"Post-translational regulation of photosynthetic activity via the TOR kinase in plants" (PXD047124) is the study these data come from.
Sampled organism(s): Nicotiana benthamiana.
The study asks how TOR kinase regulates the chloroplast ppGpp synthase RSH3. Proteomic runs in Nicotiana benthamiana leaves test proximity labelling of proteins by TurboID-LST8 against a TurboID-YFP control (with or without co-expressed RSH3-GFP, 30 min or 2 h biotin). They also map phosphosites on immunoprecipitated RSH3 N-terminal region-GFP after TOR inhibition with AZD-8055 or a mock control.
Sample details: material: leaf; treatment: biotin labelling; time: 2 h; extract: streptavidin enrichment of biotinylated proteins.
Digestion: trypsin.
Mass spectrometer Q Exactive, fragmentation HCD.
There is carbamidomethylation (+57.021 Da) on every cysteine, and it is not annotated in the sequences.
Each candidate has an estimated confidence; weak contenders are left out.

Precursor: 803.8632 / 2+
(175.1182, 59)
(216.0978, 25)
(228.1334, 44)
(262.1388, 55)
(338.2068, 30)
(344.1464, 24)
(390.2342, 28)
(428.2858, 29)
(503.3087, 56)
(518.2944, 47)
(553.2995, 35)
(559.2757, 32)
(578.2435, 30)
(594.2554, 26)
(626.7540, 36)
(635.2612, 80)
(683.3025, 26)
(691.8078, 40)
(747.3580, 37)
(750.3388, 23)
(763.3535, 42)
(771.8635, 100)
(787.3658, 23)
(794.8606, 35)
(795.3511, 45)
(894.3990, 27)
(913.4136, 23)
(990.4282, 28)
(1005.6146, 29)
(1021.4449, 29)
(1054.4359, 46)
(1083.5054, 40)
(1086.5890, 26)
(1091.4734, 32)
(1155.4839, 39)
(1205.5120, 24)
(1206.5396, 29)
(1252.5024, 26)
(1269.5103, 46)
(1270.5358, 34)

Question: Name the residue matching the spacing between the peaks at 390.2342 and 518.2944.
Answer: Peak-to-peak difference 128.0602; matches glutamine (Q), residue mass 128.0586.

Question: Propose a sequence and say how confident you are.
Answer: [Gln->pyro-Glu]-QIINTCM[Oxidation]NDQKDK, almost certain

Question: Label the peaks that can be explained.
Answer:
216.0978	internal NT
228.1334	internal IN
262.1388	y(2)
338.2068	b(3)
390.2342	y(3)
518.2944	y(4)
553.2995	b(5)
578.2435	y(9)^2
626.7540	y(10)-17^2
635.2612	y(10)^2
683.3025	y(11)-17^2
691.8078	y(11)^2
747.3580	y(6)
771.8635	parent-64^2
794.8606	parent-18^2
795.3511	parent-17^2
894.3990	y(7)
990.4282	y(8)-64
1054.4359	y(8)
1091.4734	y(9)-64
1155.4839	y(9)
1252.5024	y(10)-17
1269.5103	y(10)

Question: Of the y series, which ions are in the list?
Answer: y2, y3, y4, y6, y7, y8, y9, y10 and y11.

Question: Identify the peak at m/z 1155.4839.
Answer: The ion y(9) gives the peak at m/z 1155.4839; it corresponds to the last 9 residues (TCMNDQKDK), charge 1+.